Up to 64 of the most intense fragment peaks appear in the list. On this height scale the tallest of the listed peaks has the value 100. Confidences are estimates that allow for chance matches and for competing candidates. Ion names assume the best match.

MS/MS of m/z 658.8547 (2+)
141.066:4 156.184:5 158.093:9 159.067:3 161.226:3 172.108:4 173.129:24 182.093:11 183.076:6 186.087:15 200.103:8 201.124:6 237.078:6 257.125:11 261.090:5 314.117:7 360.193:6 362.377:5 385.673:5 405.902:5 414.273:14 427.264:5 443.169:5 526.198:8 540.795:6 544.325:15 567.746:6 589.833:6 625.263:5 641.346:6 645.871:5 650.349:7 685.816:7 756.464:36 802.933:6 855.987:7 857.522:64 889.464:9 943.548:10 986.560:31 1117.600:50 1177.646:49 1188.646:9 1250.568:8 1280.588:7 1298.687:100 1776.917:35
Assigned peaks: 544.325 (y5); 756.464 (y7 +VI); 857.522 (y8 +T); 986.560 (y9 +E); 1117.600 (y10 +M); 1188.646 (y11 +A); 200.103 (b2 +QA); 158.093 (y1-NH3); 182.093 (b2-H2O); 183.076 (b2-NH3); 314.117 (b3-NH3); 172.108 (a2); 650.349 (parent-NH3++)
Peptide candidates:
#1 QAMETVINALAR - very high, 99%
Mods: none; Elemental formula: C55H97N17O18S; Theoretical neutral mass: 1315.6918 Da; Error: +2.3 ppm; Share of listed intensity explained: 39%; Bonds covered: 6 of 11; Order taken from the database: V6-I7, N8-R12

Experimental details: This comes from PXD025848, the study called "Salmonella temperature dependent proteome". Taxon: Salmonella enterica subsp. enterica serovar Typhimurium str. 14028S. Experimental condition: strain: 14028s (NCTC 12023); genotype: wild type; material: whole cell lysate; treatment: growth temperature 20 °C; medium: LB medium. The protein sample was treated with trypsin for digestion. Data acquired on Q Exactive.